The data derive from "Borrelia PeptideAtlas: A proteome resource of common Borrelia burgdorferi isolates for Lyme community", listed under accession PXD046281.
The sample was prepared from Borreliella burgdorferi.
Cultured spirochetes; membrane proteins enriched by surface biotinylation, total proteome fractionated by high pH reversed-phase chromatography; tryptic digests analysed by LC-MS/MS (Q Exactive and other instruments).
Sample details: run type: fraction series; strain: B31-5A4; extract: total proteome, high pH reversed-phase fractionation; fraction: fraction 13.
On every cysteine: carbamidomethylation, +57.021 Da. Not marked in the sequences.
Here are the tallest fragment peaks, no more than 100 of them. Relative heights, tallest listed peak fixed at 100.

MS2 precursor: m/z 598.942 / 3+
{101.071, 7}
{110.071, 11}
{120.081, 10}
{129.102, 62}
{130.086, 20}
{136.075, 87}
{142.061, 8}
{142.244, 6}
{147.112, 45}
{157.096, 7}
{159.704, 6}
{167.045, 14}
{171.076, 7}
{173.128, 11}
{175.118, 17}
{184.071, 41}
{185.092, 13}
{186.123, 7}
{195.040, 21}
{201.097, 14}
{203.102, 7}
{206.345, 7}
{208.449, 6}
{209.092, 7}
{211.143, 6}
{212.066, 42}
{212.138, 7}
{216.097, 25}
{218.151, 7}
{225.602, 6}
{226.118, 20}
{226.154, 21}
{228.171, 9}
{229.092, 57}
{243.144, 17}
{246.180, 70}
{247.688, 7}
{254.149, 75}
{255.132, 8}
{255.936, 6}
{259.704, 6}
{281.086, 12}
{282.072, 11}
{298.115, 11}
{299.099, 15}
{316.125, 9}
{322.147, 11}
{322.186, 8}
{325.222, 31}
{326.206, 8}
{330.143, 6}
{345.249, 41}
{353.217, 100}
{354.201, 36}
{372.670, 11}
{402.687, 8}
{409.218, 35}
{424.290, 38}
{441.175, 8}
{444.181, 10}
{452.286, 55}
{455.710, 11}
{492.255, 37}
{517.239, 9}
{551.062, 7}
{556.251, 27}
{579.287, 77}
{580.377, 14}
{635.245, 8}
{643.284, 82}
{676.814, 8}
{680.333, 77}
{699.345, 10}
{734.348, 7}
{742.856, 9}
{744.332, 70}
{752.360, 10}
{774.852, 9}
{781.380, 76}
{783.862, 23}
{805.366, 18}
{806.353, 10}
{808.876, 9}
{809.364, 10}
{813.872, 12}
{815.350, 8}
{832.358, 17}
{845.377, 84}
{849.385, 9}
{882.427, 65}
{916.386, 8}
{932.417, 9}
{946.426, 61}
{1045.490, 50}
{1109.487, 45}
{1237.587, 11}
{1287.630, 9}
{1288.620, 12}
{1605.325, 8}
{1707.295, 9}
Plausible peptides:
1) NNSQNKYTTTSM(ox)SFR (confidence 99%)
Modifications: oxidation on M12; Formula: C73H115N23O28S; Calculated mass: 1793.8003 Da; Cleavages seen: 13 of 14; Precursor neutral mass: 1793.804 Da; Residues the ladder does not order: none
Assignments: 175.118 y1; 322.186 y2; 409.218 y3; 556.251 y4; 643.284 y5; 322.147 y5^2; 744.332 y6; 372.670 y6^2; 845.377 y7; 946.426 y8; 1109.487 y9; 1237.587 y10; 783.862 y13^2; 229.092 b2; 316.125 b3; 444.181 b4; 849.385 b7; 492.255 y4-64; 579.287 y5-64; 680.333 y6-64; 781.380 y7-64; 882.427 y8-64; 1045.490 y9-64; 1287.630 y11-64; 774.852 y13-18^2; 212.066 b2-17; 298.115 b3-18; 299.099 b3-17; 832.358 b7-17; 932.417 b8-18; 517.239 b9-18^2; 201.097 a2; 330.143 NSQ internal; 101.071 Q immonium; 120.081 F immonium; 136.075 Y immonium; 1288.620 y11-64 13C